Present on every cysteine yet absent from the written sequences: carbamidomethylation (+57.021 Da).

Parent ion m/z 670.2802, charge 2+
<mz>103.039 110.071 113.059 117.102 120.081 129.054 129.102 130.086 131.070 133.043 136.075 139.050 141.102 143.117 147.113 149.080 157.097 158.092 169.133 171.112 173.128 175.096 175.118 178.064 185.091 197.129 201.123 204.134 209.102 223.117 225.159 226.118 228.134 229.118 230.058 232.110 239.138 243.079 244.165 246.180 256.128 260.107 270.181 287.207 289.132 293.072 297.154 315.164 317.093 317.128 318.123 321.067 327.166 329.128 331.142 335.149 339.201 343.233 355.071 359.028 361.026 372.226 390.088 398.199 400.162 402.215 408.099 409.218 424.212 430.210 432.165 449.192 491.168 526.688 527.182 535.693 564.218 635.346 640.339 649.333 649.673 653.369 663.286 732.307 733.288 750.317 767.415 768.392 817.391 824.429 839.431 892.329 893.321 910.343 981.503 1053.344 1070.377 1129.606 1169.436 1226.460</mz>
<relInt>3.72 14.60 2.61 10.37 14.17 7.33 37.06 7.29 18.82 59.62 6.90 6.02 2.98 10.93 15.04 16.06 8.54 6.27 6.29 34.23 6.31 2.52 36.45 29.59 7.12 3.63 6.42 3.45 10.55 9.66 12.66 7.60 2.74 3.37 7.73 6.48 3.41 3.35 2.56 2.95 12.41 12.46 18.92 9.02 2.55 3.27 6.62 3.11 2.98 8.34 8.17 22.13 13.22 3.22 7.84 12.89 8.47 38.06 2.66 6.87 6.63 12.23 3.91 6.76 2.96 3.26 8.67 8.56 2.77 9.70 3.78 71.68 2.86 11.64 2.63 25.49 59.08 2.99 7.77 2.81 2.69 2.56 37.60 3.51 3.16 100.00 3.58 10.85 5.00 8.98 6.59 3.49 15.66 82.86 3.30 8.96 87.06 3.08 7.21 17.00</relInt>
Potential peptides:
* LGVCCSVDNCR - 0.99
PTMs: only the fixed ones
Formula: C50H86N18O19S3
Monoisotopic mass: 1338.5479 Da
Matched intensity: 64%
Backbone bonds with an ion: 10 of 10
Protein match: RNA-binding protein 47 (RBM47, A0AV96)
Location: 142-152
Organism: Homo sapiens
Fragment annotation:
175.12,y1
335.15,y2
449.19,y3
564.22,y4
663.29,y5
750.32,y6
910.34,y7
1070.38,y8
535.69,y8^2
1169.44,y9
1226.46,y10
171.11,b2
270.18,b3
430.21,b4
158.09,y1-NH3
318.12,y2-NH3
432.17,y3-NH3
732.31,y6-H2O
733.29,y6-NH3
892.33,y7-H2O
893.32,y7-NH3
1053.34,y8-NH3
526.69,y8-H2O^2
527.18,y8-NH3^2
143.12,a2
402.22,a4
129.10,internal-GV-CO
157.10,internal-GV
232.11,internal-VC-CO
260.11,internal-VC
293.07,internal-CC-CO
317.13,internal-GVC
321.07,internal-CC
390.09,internal-CCS-H2O
408.10,internal-CCS
133.04,Imm-C(cam)

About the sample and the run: The sample was sourced from Homo sapiens. Conditions of this sample: run type: fraction series; strain: MHCC97H; material: cells; health: hepatocellular carcinoma; method: Q Exactive, data-dependent LC-MS/MS. Tandem mass spectra were obtained by HCD.